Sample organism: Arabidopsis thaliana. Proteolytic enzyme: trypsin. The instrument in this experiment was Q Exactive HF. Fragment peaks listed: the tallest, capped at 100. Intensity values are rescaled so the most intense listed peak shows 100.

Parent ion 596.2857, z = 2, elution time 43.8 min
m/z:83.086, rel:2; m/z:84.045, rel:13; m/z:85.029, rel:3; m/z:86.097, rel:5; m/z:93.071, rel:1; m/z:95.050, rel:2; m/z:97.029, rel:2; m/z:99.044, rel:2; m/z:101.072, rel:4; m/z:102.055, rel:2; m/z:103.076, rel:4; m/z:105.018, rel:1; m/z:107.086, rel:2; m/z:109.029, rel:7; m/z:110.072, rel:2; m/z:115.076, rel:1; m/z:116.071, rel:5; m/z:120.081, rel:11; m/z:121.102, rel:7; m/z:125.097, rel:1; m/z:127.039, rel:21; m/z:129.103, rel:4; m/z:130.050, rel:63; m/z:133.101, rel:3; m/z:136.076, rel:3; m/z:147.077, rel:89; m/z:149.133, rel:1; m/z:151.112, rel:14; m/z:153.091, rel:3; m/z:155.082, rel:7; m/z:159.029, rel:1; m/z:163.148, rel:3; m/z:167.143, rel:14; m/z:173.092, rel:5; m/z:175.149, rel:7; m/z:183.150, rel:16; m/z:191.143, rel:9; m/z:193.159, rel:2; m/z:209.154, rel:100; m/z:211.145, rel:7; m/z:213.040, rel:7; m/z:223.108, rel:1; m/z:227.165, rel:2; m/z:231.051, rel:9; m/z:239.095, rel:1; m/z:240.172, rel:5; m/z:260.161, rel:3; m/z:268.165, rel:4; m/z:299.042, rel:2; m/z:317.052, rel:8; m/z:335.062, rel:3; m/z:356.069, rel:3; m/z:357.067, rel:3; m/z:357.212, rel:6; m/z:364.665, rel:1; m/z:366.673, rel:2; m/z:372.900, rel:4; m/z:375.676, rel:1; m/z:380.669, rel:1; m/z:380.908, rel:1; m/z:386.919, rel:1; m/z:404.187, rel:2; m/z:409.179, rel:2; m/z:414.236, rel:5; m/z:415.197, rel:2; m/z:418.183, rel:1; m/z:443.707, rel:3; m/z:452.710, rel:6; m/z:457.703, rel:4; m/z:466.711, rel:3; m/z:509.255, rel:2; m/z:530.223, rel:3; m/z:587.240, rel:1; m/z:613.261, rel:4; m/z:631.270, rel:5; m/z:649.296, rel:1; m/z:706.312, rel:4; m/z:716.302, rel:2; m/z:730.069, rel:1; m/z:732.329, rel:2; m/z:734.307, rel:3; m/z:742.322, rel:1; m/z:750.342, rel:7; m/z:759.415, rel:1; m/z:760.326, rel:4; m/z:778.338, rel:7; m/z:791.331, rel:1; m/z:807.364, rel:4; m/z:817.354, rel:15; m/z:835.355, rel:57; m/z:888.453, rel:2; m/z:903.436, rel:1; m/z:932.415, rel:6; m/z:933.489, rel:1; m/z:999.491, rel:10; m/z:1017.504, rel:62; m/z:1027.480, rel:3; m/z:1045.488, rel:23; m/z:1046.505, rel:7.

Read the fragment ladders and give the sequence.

The precursor ion at m/z 596.2857 carries charge 2+, so its neutral mass is 1190.557 Da.

y ladder, read from the C-terminal end, beginning with water plus a proton (19.018):
y1 147.077: +128.059 = Q
y2 260.161: +113.084 = L/I
y3 357.212: +97.051 = P
y4 414.236: +57.024 = G
y? 933.489: +519.253 = residues not identified by this step
Difference between MH+ and the last y ion: 258.08 = a gap consistent with E + E

b series, N-terminal end first, starting from the mass of a proton (1.007):
b? 415.197: +414.190 = residues not identified by this step
b? 530.223: +115.026 = D
b? 631.270: +101.047 = T
b? 778.338: +147.068 = F
b? 835.355: +57.017 = G
b? 932.415: +97.060 = P
b? 1045.488: +113.073 = L/I
From the final b ion to the whole peptide (MH+ minus water): 128.07 = Q

Across the two ladders, b 415.197 to the complement of y 933.489: 156.11 = R

These steps get as far as <258.08>RDTFGPLQ, leaving the gaps open. L = Leu or Ile.

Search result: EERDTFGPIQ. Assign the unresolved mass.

Gap 258.08 -> EE (258.085)
Calculated mass 1190.557 Da; observed 1190.557 Da.

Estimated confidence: 99%
Assigned peaks:
- 147.077: y1
- 260.161: y2
- 357.212: y3
- 414.236: y4
- 933.489: y8
- 415.197: b3
- 530.223: b4
- 631.270: b5
- 778.338: b6
- 835.355: b7
- 418.183: b7²⁺
- 932.415: b8
- 466.711: b8²⁺
- 1045.488: b9
- 130.050: y1-NH3
- 613.261: b5-H2O
- 760.326: b6-H2O
- 380.669: b6-H2O²⁺
- 817.354: b7-H2O
- 409.179: b7-H2O²⁺
- 457.703: b8-H2O²⁺
- 1027.480: b9-H2O
- 102.055: a1
- 750.342: a6
- 807.364: a7
- 1017.504: a9
- 155.082: internal GP
- 183.150: internal PI-CO
- 211.145: internal PI
- 268.165: internal GPI
- 84.045: Imm-E-H2O
- 86.097: Imm-L/I
- 101.072: Imm-Q
- 120.081: Imm-F